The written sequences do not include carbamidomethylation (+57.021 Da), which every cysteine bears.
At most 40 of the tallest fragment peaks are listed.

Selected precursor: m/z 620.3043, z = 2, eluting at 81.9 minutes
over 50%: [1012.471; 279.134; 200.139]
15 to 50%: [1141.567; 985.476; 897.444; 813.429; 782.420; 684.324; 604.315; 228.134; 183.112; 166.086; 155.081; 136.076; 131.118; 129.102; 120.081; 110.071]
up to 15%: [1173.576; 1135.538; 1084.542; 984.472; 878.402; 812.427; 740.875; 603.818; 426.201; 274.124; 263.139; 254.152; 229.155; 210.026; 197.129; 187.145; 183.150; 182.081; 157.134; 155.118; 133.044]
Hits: {"NLDDYRTPVF": "99%"}
Molecular formula: C56H82N14O18
Precursor mass error: +0.7 ppm
Intensity explained: 39%
Observed mass: 1238.594 Da
Residues whose order the peaks leave open: N1-L2, Y5-T7, P8-V9
Matched peaks: Imm-F (120.081); Imm-Y (136.076); y1 (166.086); a2 (200.139); b2 (228.134); y6 (782.420); b7 (878.402); y7 (897.444); y8 (1012.471)

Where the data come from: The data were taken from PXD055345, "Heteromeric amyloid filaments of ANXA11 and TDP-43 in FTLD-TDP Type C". Sample from Homo sapiens. The sample: material: prefrontal cortex, sarkosyl-insoluble filament extract; clinical group: FTLD-TDP type C; extract: sarkosyl-insoluble, chymotrypsin digest; fraction: 2. The peptides result from digestion with chymotrypsin. Run on Q Exactive Plus, fragmented with HCD.